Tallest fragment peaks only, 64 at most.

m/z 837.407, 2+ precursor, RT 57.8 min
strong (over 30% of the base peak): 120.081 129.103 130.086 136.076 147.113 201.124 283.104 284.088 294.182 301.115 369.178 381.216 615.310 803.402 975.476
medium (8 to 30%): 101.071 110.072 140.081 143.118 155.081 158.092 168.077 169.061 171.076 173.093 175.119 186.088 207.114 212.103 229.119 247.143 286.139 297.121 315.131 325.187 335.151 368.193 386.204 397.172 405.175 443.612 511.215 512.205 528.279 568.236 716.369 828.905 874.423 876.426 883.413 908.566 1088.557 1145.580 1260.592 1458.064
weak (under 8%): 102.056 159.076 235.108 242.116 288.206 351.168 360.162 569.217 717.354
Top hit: QGDIDGLTASTSFSFK 99%
Mods: none; Elemental formula: C73H112N18O27; Theoretical neutral mass: 1672.7944 Da; Intensity explained: 72%; Bond coverage: 14 of 15; Measured neutral mass: 1672.799 Da; Residues the ladder does not order: Q1-G2
Matched peaks: 120.081 -> immonium F, 975.476 -> y9, 283.104 -> b3-H2O, 301.115 -> b3, 147.113 -> y1, 381.216 -> y3, 803.402 -> y7, 129.103 -> y1-H2O, 284.088 -> b3-NH3, 615.310 -> y5, 294.182 -> y2, 130.086 -> y1-NH3, 201.124 -> int(DI-CO), 169.061 -> b2-NH3, 511.215 -> b5-H2O, 1145.580 -> y11, 101.071 -> a1, 207.114 -> int(SF-CO), 286.139 -> int(GDI), 186.088 -> b2, 874.423 -> y8, 397.172 -> b4-NH3, 512.205 -> b5-NH3, 229.119 -> int(DI), 1260.592 -> y12, 716.369 -> y6, 568.236 -> b6-H2O, 155.081 -> int(TA-H2O), 168.077 -> b2-H2O, 1088.557 -> y10, 828.905 -> precursor-NH3++, 528.279 -> y4, 173.093 -> int(TA), 158.092 -> a2, 159.076 -> int(AS), 569.217 -> b6-NH3, 235.108 -> int(SF)

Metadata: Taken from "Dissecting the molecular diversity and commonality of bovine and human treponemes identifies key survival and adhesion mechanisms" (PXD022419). Sample details: material: cell pellet. The protease here was trypsin. Instrument = Q Exactive.